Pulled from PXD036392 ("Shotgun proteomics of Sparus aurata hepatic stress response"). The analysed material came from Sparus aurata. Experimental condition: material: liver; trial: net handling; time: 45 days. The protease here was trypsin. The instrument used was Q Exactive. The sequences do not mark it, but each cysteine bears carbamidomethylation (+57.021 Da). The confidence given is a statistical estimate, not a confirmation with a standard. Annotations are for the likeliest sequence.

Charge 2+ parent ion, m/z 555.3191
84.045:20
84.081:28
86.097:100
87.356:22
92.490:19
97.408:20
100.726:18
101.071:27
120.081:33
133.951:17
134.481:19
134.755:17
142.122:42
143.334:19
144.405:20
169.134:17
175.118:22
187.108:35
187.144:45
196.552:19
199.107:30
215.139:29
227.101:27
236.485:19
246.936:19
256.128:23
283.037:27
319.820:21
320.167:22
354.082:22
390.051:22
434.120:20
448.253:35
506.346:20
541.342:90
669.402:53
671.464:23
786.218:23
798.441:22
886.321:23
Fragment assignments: y1 175.118, y5 541.342, y6 669.402, y7 798.441, y8^2 448.253, b2 215.139, a2 187.144, Imm-E-H2O 84.045, Imm-L/I 86.097, Imm-Q 101.071
Putative IDs:
  LTPEQPVGLR	0.99
Elemental formula: C49H84N14O15
Theoretical neutral mass: 1108.6241 Da
Precursor mass error: -0.4 ppm
Matched intensity: 39%
Bond coverage: 5 of 9
Source protein: Glutamine--tRNA ligase (QARS1, A0A671WX03)
Position in protein: 629-638
Taxon: Sparus aurata
Neutral mass: 1108.624 Da